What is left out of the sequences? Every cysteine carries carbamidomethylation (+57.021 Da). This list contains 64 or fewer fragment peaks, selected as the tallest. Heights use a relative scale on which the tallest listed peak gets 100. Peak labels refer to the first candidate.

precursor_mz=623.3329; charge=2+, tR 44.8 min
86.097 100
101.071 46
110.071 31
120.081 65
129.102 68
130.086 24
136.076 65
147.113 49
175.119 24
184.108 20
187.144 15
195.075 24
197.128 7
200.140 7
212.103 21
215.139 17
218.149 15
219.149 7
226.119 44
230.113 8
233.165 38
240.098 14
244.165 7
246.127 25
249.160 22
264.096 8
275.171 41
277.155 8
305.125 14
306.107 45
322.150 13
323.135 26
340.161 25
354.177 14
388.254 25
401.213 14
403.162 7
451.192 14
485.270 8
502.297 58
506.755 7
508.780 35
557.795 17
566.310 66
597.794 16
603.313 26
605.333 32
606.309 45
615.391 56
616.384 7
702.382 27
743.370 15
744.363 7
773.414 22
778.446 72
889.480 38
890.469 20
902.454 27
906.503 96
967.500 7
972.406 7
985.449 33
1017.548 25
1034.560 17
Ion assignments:
147.113 y1 +K
218.149 y2 +A
275.171 y3 +G
388.254 y4 +L
502.297 y5 +N
778.446 y7 +YI
906.503 y8 +Q
1034.560 y9 +Q
566.310 y10 2+ +P
212.103 b2 +NP
340.161 b3 +Q
744.363 b6 +QYI
129.102 y1-H2O
130.086 y1-NH3
200.140 y2-H2O
485.270 y5-NH3
889.480 y8-NH3
557.795 y10-NH3 2+
195.075 b2-NH3
322.150 b3-H2O
323.135 b3-NH3
451.192 b4-NH3
184.108 a2
226.119 internal PQ
249.160 internal YI-CO
277.155 internal YI
354.177 internal PQQ
86.097 imm. L/I
101.071 imm. Q
136.076 imm. Y
Top hit: NPQQYINLGAK - 0.99
PTMs: none
Chemical formula: C55H88N16O17
Theoretical neutral mass: 1244.6513 Da
Share of listed intensity explained: 58%
From protein: AAA+ ATPase domain-containing protein (A0A7M7G7F1)
Position in protein: 314-324
Observed mass: 1244.651 Da
Order not shown by the fragments: Y5-I6

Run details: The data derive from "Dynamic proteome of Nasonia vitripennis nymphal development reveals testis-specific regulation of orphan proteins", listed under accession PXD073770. In terms of species, the sample is from Nasonia vitripennis. enzyme=trypsin. Spectrometer: Q Exactive HF.